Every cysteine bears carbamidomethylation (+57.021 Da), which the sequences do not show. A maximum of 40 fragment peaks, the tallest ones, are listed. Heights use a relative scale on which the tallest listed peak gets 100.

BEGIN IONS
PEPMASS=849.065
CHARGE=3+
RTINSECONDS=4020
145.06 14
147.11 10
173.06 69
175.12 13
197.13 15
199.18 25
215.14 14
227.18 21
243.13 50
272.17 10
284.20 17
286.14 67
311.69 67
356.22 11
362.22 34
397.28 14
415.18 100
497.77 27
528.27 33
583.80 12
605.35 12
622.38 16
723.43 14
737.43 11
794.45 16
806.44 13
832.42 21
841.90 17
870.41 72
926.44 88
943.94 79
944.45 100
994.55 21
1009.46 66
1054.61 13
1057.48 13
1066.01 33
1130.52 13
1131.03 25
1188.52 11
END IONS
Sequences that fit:
- [Carbamyl]-ELELMFGCQVEGDAAETPPRPR - 0.99
Modifications: carbamylation on the N-terminus
Molecular formula: C107H169N31O37S2
Calculated monoisotopic mass: 2544.1737 Da
Organism: Homo sapiens
Measured neutral mass: 2544.173 Da
Order not shown by the fragments: C8-E11, G12-D13, A14-E16, P18-R20
Ions assigned: 145.06 [a1]; 173.06 [b1]; 175.12 [y1]; 215.14 [int(LE-CO)]; 243.13 [int(LE)]; 272.17 [y2]; 286.14 [b2]; 311.69 [y5++]; 356.22 [int(LEL)]; 362.22 [y6++]; 415.18 [b3]; 497.77 [y9++]; 528.27 [b4]; 583.80 [y11++]; 605.35 [y5-NH3]; 622.38 [y5]; 723.43 [y6]; 841.90 [y15++]; 870.41 [y16++]; 943.94 [y17++]; 944.45 [y17++ 13C]; 994.55 [y9]; 1009.46 [y18++]; 1066.01 [y19++]; 1130.52 [y20++]; 1131.03 [y20++ 13C]

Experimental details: Sample: Homo sapiens. Experimental condition: clinical group: histologically normal; time: adult; material: CD4+ T cells; extract: basic reversed-phase peptide fractionation; method: basic reversed-phase fractionation, LTQ Orbitrap Elite; fraction: 04. Protease used: trypsin. Method used for fragmentation: HCD.